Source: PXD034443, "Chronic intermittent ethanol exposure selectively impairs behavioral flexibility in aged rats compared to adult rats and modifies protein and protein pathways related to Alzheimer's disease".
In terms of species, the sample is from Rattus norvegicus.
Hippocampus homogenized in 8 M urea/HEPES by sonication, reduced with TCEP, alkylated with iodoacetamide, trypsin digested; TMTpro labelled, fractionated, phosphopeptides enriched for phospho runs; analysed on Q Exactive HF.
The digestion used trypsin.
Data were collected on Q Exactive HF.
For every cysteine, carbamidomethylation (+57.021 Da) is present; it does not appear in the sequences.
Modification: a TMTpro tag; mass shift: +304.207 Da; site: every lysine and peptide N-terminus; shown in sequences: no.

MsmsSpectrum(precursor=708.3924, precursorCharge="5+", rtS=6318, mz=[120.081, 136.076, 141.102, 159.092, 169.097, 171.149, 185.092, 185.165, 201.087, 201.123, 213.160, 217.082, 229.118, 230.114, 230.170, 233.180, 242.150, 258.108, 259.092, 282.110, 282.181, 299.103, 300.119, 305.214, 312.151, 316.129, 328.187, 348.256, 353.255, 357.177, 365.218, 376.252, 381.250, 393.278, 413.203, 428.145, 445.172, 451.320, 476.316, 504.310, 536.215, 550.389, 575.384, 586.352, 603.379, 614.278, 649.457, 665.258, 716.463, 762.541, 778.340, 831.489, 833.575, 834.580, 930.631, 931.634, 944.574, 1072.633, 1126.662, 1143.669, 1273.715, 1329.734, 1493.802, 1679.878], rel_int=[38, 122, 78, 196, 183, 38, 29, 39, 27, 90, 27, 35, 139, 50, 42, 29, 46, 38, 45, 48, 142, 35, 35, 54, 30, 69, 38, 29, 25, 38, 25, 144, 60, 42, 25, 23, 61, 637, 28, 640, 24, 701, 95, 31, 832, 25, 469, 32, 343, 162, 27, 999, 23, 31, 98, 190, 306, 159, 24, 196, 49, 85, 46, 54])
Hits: {"AQVIDLQAEGYWEELLDTTQPAIVVK": 0.99}
Theoretical neutral mass: 3536.9263 Da; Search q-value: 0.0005; Protein: F-box protein 2 (Fbxo2, A0A8I6A9Y7); Protein positions: 279-304; Precursor neutral mass: 3536.926 Da; Residues the ladder does not order: E9-G10, Y11-Q20
Explained peaks: 451.320 (y1+); 550.389 (y2+); 649.457 (y3+); 762.541 (y4+); 833.575 (y5+); 930.631 (y6+); 376.252 (b1+); 504.310 (b2+); 603.379 (b3+); 716.463 (b4+); 831.489 (b5+); 944.574 (b6+); 1072.633 (b7+); 1143.669 (b8+); 1329.734 (b10+); 586.352 (b3-NH3+); 348.256 (a1+); 476.316 (a2+); 575.384 (a3+); 141.102 (int PA-CO); 169.097 (int PA); 185.165 (int VI-CO); 201.087 (int AE); 201.123 (int ID-CO); 213.160 (int VI); 217.082 (int DT); 229.118 (int ID); 230.114 (int TQ); 242.150 (int LQ); 258.108 (int AEG); 259.092 (int EE); 282.181 (int PAI); 316.129 (int WE); 328.187 (int VID); 357.177 (int DLQ); 381.250 (int PAIV); 445.172 (int WEE); 536.215 (int EGYW); 136.076 (immonium Y); 159.092 (immonium W); 305.214 (whole tag)